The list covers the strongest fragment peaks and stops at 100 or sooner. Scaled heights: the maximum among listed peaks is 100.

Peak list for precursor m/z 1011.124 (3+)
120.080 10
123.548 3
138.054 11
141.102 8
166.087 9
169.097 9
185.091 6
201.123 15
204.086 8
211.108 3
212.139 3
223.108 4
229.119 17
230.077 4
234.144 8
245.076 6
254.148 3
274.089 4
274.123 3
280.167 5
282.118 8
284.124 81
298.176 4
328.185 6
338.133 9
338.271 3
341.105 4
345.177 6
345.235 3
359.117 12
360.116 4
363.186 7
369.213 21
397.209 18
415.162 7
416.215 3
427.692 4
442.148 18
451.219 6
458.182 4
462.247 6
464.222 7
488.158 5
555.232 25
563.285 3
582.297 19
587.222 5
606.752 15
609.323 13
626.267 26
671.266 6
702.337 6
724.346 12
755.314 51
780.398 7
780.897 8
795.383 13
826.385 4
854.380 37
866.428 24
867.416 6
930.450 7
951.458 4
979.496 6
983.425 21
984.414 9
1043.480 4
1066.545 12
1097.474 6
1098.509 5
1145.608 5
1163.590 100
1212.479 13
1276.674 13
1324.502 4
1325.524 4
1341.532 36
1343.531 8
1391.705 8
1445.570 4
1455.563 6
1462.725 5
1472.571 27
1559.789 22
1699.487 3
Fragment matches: 234.14: y2 +SK | 363.19: y3 +E | 609.32: y5 +FV | 724.35: y6 +D | 795.38: y7 +A | 866.43: y8 +A | 979.50: y9 +L | 1066.55: y10 +S | 1163.59: y11 +P | 582.30: y11^2 | 1276.67: y12 +L | 1391.71: y13 +D | 1462.73: y14 +A | 1559.79: y15 +P | 780.40: y15^2 | 282.12: b2 +(cam)-SH | 442.15: b3 +C(cam) | 555.23: b4 +I | 626.27: b5 +A | 755.31: b6 +E | 854.38: b7 +V | 427.69: b7^2 | 983.43: b8 +E | 1097.47: b9 +N | 1212.48: b10 +D | 606.75: b10^2 | 1341.53: b11 +E | 671.27: b11^2 | 1472.57: b12 +M | 345.18: y3-H2O | 1324.50: b11-NH3 | 1455.56: b12-NH3 | 826.39: a7 | 141.10: internal-PA-CO | 169.10: internal-PA | 185.09: internal-PS | 201.12: internal-SL | 211.11: internal-EV-H2O | 229.12: internal-EV | 230.08: internal-ND | 245.08: internal-DE | 274.12: internal-C(cam)I | 280.17: internal-LPS-H2O | 284.12: internal-PAD | 298.18: internal-LPS | 341.11: internal-END-H2O | 359.12: internal-END | 369.21: internal-PSLA | 397.21: internal-PADL | 415.16: internal-MPAD | 488.16: internal-ENDE | 120.08: imm(F) | 780.90: y15^2 M+1
Candidate peptides: {"(cam)-SHC(cam)IAEVENDEMPADLPSLAADFVESK": 0.55, "SH(cam)C(cam)IAEVENDEMPADLPSLAADFVESK": 0.15, "other": 0.30}
Same sequence; the site is what is uncertain.
Observed mass: 3030.350 Da

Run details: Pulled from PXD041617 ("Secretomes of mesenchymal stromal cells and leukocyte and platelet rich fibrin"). The sample analysed here came from Homo sapiens. Proteolytic enzyme: trypsin. Instrument: LTQ Orbitrap Elite (fragmentation by HCD).